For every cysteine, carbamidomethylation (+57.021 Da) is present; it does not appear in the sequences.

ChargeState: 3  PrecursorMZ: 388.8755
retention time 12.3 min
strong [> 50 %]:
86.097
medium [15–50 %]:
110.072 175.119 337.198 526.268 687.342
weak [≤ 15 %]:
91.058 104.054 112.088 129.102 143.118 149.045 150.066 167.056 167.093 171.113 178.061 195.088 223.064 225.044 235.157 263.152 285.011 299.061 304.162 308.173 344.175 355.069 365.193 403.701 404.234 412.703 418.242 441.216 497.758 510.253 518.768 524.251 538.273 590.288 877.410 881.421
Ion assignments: 175.119 = y1, 418.242 = y3, 590.288 = y5, 687.342 = y6, 344.175 = y6²⁺, 412.703 = y7²⁺, 881.421 = y8, 441.216 = y8²⁺, 497.758 = y9²⁺, 526.268 = y10²⁺, 171.113 = b2, 403.701 = y7-H2O²⁺, 143.118 = a2, 167.093 = internal GH-CO, 195.088 = internal GH, 308.173 = internal IGH, 365.193 = internal GIGH, 86.097 = imm(L/I), 110.072 = imm(H), 112.088 = imm(R-NH3)
Sequences that fit: {"IGIGHPGDKDR": 0.99}
Modifications: none
Chemical formula: C49H81N17O16
Theoretical neutral mass: 1163.6047 Da
Explained intensity: 74%
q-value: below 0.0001
Protein's organism: Paracoccus denitrificans

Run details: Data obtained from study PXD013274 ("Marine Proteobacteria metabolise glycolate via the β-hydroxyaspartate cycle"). This sample is of Paracoccus denitrificans PD1222 origin. Sample conditions: strain: PD1222; material: cells; time: mid-exponential phase; extract: SDS lysate, tryptic peptides (SP3). The protease here was trypsin. Measurements were performed with Q Exactive as the instrument.